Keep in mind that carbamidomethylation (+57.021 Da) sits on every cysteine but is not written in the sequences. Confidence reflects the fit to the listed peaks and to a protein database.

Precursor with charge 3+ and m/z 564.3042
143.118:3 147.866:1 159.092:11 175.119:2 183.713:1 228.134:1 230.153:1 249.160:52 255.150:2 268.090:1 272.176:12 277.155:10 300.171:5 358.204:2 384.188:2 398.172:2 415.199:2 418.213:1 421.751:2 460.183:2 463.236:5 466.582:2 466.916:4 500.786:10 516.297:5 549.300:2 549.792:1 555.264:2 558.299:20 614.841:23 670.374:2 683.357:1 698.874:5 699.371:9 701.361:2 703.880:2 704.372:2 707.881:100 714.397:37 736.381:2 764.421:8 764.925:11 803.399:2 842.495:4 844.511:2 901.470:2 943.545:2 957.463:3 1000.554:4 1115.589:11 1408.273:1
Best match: YIWIDGTKPTPLMR
Certainty: 99%
Modifications: none
Monoisotopic mass: 1689.8912 Da
Bond coverage: 10 of 13
Taxon: Ferrimicrobium acidiphilum
Neutral mass: 1689.891 Da
Residues whose order the peaks leave open: P9-T10, P11-M13
Marked peaks:
707.881 y12^2
249.160 a2
714.397 y6
614.841 y11^2
558.299 y10^2
1115.589 y10
159.092 imm. W
764.925 y13^2 isotope
500.786 y9^2
277.155 b2
699.371 y12-17^2
764.421 y13^2
516.297 y4
300.171 y5-18^2
698.874 y12-18^2
463.236 b3
842.495 y7
175.119 y1
943.545 y8
415.199 internal WID
421.751 y7^2

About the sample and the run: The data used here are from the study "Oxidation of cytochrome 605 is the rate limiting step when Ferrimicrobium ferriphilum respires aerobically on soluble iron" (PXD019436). Species sampled: Ferrimicrobium acidiphilum DSM 19497. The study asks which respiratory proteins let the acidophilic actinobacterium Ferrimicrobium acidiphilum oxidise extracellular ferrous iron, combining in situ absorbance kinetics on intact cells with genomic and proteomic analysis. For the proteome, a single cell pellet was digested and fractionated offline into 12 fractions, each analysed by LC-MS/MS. Sample details: strain: DSM 19497; material: cells. Protease for the digest: trypsin. Spectra were acquired by HCD fragmentation; the instrument was Orbitrap Fusion.